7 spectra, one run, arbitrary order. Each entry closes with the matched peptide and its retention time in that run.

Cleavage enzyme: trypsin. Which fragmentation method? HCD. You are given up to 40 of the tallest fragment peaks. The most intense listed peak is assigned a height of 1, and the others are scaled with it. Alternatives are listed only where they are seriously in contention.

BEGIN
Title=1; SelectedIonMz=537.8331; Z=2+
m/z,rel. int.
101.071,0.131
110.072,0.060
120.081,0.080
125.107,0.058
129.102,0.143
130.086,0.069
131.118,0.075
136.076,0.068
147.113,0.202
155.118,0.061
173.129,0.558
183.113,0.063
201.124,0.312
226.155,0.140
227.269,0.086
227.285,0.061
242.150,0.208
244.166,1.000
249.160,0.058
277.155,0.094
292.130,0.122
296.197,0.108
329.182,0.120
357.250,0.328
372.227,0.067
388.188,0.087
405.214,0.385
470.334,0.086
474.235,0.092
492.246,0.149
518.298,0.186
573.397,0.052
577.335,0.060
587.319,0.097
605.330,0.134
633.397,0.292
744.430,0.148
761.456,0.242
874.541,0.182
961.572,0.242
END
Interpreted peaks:
147.113  y1 +K
244.166  y2 +P
357.250  y3 +L
470.334  y4 +I
633.397  y5 +Y
761.456  y6 +Q
874.541  y7 +L
961.572  y8 +S
201.124  b2 +LS
605.330  b5 +LQY
129.102  y1-H2O
130.086  y1-NH3
226.155  y2-H2O
744.430  y6-NH3
183.113  b2-H2O
296.197  b3-H2O
587.319  b5-H2O
173.129  a2
577.335  a5
242.150  LQ internal
249.160  YI-CO internal
277.155  YI internal
292.130  QY internal
329.182  SLQ internal
405.214  LQY internal
492.246  SLQY internal
518.298  LQYI internal
101.071  Imm-Q
136.076  Imm-Y
Rank 1: LSLQYILPK
Match confidence: 99%
RT: 51.6 min

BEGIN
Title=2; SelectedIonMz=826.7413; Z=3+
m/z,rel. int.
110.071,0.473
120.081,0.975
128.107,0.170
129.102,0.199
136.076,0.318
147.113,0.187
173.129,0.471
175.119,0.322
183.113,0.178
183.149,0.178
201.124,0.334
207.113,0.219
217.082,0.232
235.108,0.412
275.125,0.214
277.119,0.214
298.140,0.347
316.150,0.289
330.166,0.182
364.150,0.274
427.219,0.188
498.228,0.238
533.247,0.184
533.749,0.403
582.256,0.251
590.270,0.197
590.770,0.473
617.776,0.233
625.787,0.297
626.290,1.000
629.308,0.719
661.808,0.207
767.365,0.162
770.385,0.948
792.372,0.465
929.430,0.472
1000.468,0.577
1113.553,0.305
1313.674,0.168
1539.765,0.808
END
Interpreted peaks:
175.119  y1 +R
629.308  y5
792.372  y6 +Y
929.430  y7 +H
1000.468  y8 +A
1113.553  y9 +I
1313.674  y11 +SL
1539.765  y13 +PE
770.385  y13++
201.124  b2 +VT
316.150  b3 +D
183.113  b2-H2O
298.140  b3-H2O
173.129  a2
207.113  FS-CO internal
217.082  TD internal
235.108  FS internal
277.119  FE internal
330.166  ESL internal
364.150  TDF internal
427.219  LPES internal
110.071  Imm-H
120.081  Imm-F
136.076  Imm-Y
Rank 1: VTDFSFELPESLIAHYPMPER
Match confidence: 99%
RT: 74.5 min

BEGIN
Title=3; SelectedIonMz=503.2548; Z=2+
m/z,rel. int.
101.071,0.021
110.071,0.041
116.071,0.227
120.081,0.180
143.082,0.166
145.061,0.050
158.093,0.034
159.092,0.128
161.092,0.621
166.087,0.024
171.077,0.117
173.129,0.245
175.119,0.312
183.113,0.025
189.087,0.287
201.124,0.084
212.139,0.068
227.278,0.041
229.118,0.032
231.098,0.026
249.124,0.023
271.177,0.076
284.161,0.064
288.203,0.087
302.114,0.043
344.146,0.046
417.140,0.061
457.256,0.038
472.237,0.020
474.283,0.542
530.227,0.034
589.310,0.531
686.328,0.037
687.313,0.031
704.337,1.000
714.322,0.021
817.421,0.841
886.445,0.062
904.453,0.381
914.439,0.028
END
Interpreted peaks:
175.119  y1 +R
288.203  y2 +L
474.283  y3 +W
589.310  y4 +D
704.337  y5 +D
817.421  y6 +L
904.453  y7 +S
189.087  b2 +TS
158.093  y1-NH3
271.177  y2-NH3
457.256  y3-NH3
686.328  y5-H2O
687.313  y5-NH3
886.445  y7-H2O
171.077  b2-H2O
284.161  b3-H2O
161.092  a2
173.129  SL-CO internal
183.113  SL-H2O internal
201.124  SL internal
229.118  LD internal
302.114  DW internal
344.146  LDD internal
417.140  DDW internal
530.227  LDDW internal
159.092  Imm-W
Rank 1: TSLDDWLR
Match confidence: 99%
RT: 47.6 min

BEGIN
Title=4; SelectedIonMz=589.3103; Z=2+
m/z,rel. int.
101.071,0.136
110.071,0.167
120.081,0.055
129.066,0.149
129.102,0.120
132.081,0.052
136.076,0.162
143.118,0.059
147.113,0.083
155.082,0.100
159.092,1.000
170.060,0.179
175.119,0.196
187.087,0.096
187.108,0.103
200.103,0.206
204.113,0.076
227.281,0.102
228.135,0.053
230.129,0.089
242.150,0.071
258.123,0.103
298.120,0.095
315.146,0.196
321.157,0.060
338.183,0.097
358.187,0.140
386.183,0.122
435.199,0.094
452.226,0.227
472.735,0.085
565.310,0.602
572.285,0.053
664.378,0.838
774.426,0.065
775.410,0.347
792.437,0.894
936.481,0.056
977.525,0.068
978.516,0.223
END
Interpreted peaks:
175.119  y1 +R
338.183  y2 +Y
452.226  y3 +N
565.310  y4 +I
664.378  y5 +V
792.437  y6 +Q
978.516  y7 +W
129.066  b2 +AG
200.103  b3 +A
386.183  b4 +W
321.157  y2-NH3
435.199  y3-NH3
775.410  y6-NH3
101.071  a2
358.187  a4
228.135  QV internal
230.129  AW-CO internal
258.123  AW internal
315.146  WQ internal
136.076  Imm-Y
159.092  Imm-W
Rank 1: AGAWQVINYR
Match confidence: 99%
RT: 36.0 min

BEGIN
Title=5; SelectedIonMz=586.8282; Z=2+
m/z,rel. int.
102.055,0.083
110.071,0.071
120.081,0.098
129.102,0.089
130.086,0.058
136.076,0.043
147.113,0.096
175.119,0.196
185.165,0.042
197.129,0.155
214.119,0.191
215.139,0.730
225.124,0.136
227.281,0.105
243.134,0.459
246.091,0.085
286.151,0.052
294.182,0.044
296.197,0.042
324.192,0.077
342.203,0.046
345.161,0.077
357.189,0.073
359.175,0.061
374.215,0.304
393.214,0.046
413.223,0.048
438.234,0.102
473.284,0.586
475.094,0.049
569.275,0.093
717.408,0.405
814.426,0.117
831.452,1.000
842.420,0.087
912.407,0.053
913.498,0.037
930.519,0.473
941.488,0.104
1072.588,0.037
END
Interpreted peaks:
175.119  y1 +R
374.215  y3 +AQ
473.284  y4 +V
717.408  y6 +MI
831.452  y7 +N
930.519  y8 +V
243.134  b2 +EL
342.203  b3 +V
286.151  y2-NH3
357.189  y3-NH3
814.426  y7-NH3
913.498  y8-NH3
225.124  b2-H2O
324.192  b3-H2O
438.234  b4-H2O
569.275  b5-H2O
102.055  a1
215.139  a2
214.119  VN internal
246.091  NM internal
345.161  VNM internal
359.175  NMI internal
Rank 1: ELVNMIVAQR
Match confidence: 99%
RT: 39.1 min

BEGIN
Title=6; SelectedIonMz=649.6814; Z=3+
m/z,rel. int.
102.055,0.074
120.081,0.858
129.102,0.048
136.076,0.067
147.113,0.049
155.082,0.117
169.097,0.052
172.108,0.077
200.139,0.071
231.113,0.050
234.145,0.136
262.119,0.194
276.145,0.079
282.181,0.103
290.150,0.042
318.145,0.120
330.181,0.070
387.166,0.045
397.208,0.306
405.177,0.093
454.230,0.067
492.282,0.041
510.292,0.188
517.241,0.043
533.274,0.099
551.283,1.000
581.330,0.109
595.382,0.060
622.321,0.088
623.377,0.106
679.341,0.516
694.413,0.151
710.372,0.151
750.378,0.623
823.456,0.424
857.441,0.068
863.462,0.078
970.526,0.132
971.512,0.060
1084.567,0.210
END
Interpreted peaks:
147.113  y1 +K
234.145  y2 +S
397.208  y3 +Y
454.230  y4 +G
551.283  y5 +P
276.145  y5++
622.321  y6 +A
679.341  y7 +G
750.378  y8 +A
863.462  y9 +I
282.181  b3 +LPA
510.292  b5 +LD
623.377  b6 +L
694.413  b7 +A
823.456  b8 +E
970.526  b9 +F
1084.567  b10 +N
129.102  y1-H2O
533.274  y5-H2O
710.372  y14-H2O++
492.282  b5-H2O
595.382  a6
155.082  PG internal
169.097  PA internal
262.119  FN internal
318.145  PGY internal
405.177  PGYS internal
581.330  PALDLA internal
102.055  Imm-E
120.081  Imm-F
136.076  Imm-Y
Rank 1: LPALDLAEFNIAGAPGYSK
Match confidence: 99%
RT: 72.2 min

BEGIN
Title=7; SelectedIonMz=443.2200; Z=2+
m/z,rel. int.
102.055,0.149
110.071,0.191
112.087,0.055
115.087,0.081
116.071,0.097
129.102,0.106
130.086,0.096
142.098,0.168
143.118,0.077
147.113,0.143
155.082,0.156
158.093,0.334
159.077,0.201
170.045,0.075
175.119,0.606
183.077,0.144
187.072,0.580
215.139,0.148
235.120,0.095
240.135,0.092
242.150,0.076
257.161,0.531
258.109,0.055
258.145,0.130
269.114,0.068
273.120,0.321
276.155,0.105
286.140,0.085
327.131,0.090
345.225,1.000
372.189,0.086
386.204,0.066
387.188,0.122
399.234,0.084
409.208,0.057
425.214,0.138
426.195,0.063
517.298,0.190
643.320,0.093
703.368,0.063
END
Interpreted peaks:
147.113  y1 +K
276.155  y2 +E
517.298  y4 +LQ
703.368  y6 +GE
183.077  b2 +[Gln->pyro-Glu]-QA
129.102  y1-H2O
130.086  y1-NH3
258.145  y2-H2O
386.204  y3-H2O
387.188  y3-NH3
155.082  a2
102.055  Imm-E
Rank 1: [Gln->pyro-Glu]-QAGELQEK
Match confidence: 99%
RT: 14.0 min